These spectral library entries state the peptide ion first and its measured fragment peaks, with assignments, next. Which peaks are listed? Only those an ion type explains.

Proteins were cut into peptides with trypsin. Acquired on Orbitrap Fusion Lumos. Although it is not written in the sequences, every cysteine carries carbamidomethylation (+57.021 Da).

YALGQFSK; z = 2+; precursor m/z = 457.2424
120.081 25 immonium F
129.102 65 y1-H2O
130.086 24 y1-NH3
136.076 999 immonium Y
147.113 63 y1
157.134 31 int. AL-CO
171.113 19 int. LG
185.129 37 int. AL
186.088 95 int. GQ
207.113 577 a2
216.135 38 y2-H2O
234.145 150 y2
235.108 233 b2
248.140 12 int. QF-CO
276.135 10 int. QF
299.172 151 int. LGQ
333.156 47 int. GQF
363.203 23 y3-H2O
370.209 34 int. ALGQ
381.214 247 y3
420.189 23 int. GQFS
446.241 33 int. LGQF
491.262 28 y4-H2O
492.248 63 y4-NH3
509.272 56 y4
533.273 20 b5
548.283 15 y5-H2O
549.270 34 y5-NH3
566.294 417 y5
661.367 20 y6-H2O
662.357 22 y6-NH3
679.377 529 y6
732.403 11 y7-H2O
733.395 17 y7-NH3
750.415 330 y7
P(correct): 99%

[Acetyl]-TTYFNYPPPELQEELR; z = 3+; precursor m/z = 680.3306
175.119 194 y1
195.113 56 int. PP
227.103 173 b2-H2O
262.118 81 int. FN
288.202 126 y2
390.164 70 b3-H2O
408.175 130 b3
417.245 46 y3
421.205 73 int. PPPE
425.177 52 int. YFN
546.286 96 y4
674.336 194 y5
787.426 188 y6
832.342 54 b6
916.472 55 y7
1013.519 678 y8
1110.569 999 y9
1207.625 507 y10
P(correct): 99%

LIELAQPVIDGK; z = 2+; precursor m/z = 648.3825
129.102 85 y1-H2O
199.180 747 a2
204.134 119 y2
227.175 387 b2
310.212 66 int. PVI
313.188 56 int. LAQ
314.173 66 int. ELA
319.161 201 y3
356.218 271 b3
425.239 206 int. PVID
427.253 60 int. IELA
432.245 238 y4
610.350 95 y6-H2O
628.364 999 y6
738.412 104 y7-H2O
739.399 249 y7-NH3
747.442 109 b7-H2O
756.422 60 y7
827.457 286 y8
940.540 216 y9
1051.572 99 y10-H2O
1069.573 363 y10
P(correct): 99%